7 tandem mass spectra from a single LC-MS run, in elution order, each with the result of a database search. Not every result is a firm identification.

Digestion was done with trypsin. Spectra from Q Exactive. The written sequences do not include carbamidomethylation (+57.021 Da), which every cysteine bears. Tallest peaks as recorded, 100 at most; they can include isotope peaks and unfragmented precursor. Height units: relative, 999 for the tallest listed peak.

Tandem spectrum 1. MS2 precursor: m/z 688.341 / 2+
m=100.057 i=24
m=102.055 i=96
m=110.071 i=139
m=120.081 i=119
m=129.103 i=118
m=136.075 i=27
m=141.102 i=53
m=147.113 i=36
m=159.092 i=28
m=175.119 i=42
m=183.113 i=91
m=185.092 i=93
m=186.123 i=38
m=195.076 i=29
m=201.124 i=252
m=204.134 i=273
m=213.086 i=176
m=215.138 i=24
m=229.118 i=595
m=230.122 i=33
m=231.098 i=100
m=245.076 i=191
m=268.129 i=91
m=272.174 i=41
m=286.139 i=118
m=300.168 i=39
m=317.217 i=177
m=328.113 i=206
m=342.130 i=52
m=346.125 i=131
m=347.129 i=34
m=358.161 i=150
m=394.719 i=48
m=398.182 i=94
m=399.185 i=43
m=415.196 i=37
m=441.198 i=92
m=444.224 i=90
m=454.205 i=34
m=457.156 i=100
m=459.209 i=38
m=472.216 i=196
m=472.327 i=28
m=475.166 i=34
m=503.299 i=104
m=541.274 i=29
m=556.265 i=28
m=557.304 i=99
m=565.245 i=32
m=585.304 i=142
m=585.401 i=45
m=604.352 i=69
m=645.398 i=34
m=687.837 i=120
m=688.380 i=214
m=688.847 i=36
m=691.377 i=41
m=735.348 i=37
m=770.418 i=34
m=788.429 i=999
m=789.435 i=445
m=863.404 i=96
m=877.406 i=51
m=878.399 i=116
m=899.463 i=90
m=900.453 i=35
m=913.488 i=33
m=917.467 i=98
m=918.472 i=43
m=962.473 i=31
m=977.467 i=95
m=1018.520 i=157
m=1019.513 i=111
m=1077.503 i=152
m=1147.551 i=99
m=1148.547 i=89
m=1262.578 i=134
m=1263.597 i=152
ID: unidentified

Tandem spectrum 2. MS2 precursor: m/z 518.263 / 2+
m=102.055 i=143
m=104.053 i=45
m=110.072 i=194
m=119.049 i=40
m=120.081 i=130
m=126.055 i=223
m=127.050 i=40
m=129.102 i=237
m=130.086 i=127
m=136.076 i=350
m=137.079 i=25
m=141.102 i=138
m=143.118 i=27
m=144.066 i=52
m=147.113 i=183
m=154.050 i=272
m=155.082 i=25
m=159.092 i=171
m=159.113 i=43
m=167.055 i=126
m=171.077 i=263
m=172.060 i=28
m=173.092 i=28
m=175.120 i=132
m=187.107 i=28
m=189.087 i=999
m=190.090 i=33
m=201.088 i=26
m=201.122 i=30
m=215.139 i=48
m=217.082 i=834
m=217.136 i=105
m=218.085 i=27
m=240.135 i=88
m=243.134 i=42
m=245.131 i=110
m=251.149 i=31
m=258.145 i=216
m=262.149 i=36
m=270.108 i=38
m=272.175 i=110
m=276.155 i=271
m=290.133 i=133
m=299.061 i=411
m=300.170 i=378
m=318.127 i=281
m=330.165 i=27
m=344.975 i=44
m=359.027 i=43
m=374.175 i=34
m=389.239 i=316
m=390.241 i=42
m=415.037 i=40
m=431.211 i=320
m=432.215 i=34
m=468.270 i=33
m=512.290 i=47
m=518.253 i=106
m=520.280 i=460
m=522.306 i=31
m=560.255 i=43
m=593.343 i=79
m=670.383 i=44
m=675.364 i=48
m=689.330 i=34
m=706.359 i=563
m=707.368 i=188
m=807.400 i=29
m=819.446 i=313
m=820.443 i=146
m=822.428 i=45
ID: SEIWMIEK
Confidence: probable
Assignments:
* 102.055 = E immonium
* 104.053 = M immonium
* 129.102 = y1-H2O
* 130.086 = y1-NH3
* 147.113 = y1
* 159.092 = W immonium
* 189.087 = a2
* 190.090 = a2 13C
* 215.139 = internal EI-CO
* 217.082 = b2
* 217.136 = internal MI-CO
* 218.085 = b2 13C
* 243.134 = internal EI
* 245.131 = internal MI
* 258.145 = y2-H2O
* 272.175 = internal IW-CO
* 276.155 = y2
* 290.133 = internal WM-CO
* 300.170 = internal IW
* 318.127 = internal WM
* 330.165 = b3
* 374.175 = internal MIE
* 389.239 = y3
* 390.241 = y3 13C
* 431.211 = internal IWM
* 432.215 = internal IWM 13C
* 520.280 = y4
* 560.255 = internal EIWM
* 689.330 = y5-NH3
* 706.359 = y5
* 707.368 = y5 13C
* 819.446 = y6
* 820.443 = y6 13C

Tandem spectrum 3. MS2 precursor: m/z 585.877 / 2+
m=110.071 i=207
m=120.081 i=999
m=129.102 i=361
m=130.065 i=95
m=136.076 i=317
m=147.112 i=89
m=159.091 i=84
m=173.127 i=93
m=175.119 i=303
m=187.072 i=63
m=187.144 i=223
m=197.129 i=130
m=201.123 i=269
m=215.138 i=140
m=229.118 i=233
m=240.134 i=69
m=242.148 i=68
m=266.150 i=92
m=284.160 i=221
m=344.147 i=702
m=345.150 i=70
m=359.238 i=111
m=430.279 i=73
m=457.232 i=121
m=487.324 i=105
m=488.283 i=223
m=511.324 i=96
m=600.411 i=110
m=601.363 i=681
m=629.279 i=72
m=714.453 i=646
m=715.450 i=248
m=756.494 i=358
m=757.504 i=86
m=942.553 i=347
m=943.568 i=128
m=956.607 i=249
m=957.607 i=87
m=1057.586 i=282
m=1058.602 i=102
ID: LTSLGVIGALVK
Confidence: probable
Assignments:
* 129.102 = y1-H2O
* 147.112 = y1
* 187.144 = a2
* 197.129 = b2-H2O
* 215.138 = b2
* 284.160 = b3-H2O
* 487.324 = y5
* 600.411 = y6
* 756.494 = y8
* 757.504 = y8 13C
* 956.607 = y10
* 957.607 = y10 13C

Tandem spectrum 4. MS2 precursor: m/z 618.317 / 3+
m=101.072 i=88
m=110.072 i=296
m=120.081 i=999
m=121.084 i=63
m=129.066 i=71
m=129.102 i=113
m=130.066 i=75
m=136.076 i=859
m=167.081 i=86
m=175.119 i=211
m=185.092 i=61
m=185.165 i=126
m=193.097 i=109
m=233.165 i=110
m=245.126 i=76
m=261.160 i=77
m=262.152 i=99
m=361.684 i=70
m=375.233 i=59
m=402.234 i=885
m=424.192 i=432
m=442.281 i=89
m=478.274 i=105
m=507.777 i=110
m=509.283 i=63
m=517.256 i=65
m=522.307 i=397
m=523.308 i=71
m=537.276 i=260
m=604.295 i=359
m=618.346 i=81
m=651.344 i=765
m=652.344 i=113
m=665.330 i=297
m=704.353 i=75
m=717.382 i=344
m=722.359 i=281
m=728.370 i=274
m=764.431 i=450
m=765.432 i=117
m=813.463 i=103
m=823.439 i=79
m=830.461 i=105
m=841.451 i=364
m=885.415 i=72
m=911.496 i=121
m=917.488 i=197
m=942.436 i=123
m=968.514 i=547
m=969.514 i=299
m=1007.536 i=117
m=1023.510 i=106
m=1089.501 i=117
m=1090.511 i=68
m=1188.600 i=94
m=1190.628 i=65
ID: no reliable match
Several fragments fit a peptide of similar m/z: FSVHSLGLPSLLSDPSAK, 3+, precursor 619.00. Ions: y4 402.234, y6 604.295, y7 717.382, b7 728.370, y8 830.461, y9 917.488

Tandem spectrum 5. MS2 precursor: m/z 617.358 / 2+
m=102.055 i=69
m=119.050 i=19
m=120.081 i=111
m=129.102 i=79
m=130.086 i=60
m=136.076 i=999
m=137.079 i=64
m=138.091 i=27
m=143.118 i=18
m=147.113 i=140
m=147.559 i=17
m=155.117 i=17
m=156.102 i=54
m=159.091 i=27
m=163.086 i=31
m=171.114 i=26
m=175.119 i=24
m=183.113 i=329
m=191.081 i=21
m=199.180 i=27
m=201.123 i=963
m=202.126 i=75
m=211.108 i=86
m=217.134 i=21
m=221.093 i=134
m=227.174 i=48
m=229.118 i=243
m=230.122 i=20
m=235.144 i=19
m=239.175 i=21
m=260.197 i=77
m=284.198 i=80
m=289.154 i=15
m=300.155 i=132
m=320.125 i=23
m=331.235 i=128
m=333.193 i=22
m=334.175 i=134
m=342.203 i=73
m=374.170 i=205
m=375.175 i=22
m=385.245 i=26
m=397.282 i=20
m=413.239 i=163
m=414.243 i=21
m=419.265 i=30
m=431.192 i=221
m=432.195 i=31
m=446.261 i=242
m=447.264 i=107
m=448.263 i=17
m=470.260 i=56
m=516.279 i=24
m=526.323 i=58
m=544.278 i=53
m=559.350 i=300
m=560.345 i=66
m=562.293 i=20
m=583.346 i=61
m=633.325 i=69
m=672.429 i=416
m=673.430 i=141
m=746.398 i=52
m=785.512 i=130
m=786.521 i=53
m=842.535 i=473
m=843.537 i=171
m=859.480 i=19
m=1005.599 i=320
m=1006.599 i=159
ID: unidentified

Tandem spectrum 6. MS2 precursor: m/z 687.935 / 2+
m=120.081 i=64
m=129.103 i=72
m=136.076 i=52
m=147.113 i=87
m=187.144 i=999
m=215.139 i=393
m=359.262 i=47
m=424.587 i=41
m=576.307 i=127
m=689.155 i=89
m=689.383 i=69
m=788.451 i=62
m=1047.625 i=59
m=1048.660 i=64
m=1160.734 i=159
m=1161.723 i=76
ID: TILSDFLLIVLK
Confidence: likely
Assignments:
* 120.081 = F immonium
* 129.103 = y1-H2O
* 147.113 = y1
* 187.144 = a2
* 215.139 = b2
* 359.262 = y3
* 1047.625 = y9
* 1160.734 = y10

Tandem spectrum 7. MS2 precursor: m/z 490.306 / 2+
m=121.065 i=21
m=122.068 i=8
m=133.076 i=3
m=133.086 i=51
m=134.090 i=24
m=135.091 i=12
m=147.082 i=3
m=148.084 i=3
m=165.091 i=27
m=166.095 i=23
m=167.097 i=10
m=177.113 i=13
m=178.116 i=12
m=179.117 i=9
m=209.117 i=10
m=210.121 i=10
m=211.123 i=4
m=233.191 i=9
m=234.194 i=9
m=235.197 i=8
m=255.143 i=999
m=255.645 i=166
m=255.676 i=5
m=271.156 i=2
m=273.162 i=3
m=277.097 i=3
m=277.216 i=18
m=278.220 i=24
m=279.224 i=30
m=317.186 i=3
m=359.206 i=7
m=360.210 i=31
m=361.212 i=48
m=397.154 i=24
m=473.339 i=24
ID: no confident match